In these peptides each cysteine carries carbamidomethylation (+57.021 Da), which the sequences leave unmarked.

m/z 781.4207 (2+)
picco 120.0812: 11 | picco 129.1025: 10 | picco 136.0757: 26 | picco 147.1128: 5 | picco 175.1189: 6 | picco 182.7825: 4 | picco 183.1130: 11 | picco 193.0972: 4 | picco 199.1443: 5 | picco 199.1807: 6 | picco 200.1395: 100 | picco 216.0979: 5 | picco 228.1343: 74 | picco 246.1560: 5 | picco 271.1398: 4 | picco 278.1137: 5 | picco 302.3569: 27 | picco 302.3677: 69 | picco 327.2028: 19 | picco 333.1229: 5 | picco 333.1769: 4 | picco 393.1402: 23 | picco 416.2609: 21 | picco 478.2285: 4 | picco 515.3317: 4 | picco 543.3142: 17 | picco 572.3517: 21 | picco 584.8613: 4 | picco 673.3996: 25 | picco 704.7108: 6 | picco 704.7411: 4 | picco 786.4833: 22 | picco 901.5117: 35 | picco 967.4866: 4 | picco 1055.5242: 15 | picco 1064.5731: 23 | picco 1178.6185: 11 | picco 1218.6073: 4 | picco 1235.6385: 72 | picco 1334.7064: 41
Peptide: NIVGNYDLTGVGIAR [0.99]
Monoisotopic mass: 1560.8260 Da
Mass error: +0.5 ppm
Intensity explained: 67%
Cleavages seen: 12 of 14
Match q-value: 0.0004
Precursor neutral mass: 1560.827 Da
Residues the ladder does not order: N1-I2, G12-I13
Peak labels: 136.08 (immonium Y); 175.12 (y1); 200.14 (a2); 228.13 (b2); 246.16 (y2); 271.14 (int VGN); 327.20 (b3); 416.26 (y4); 515.33 (y5); 572.35 (y6); 673.40 (y7); 786.48 (y8); 901.51 (y9); 1064.57 (y10); 1178.62 (y11); 1218.61 (y12-NH3); 1235.64 (y12); 1334.71 (y13)
Probable co-eluting peptide: YGGDISYNFPLGEK (2+, m/z 780.37): 147.11 (y1); 278.11 (b3); 333.18 (y3); 393.14 (b4); 543.31 (y5); 967.49 (y8)

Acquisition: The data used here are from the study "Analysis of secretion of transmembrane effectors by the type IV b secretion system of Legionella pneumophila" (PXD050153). The sample material stems from Legionella pneumophila. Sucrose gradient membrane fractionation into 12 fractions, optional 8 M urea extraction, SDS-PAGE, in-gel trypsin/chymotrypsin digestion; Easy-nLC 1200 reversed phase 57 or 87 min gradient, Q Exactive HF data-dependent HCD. Proteins were digested with trypsin. Spectra were acquired by HCD fragmentation.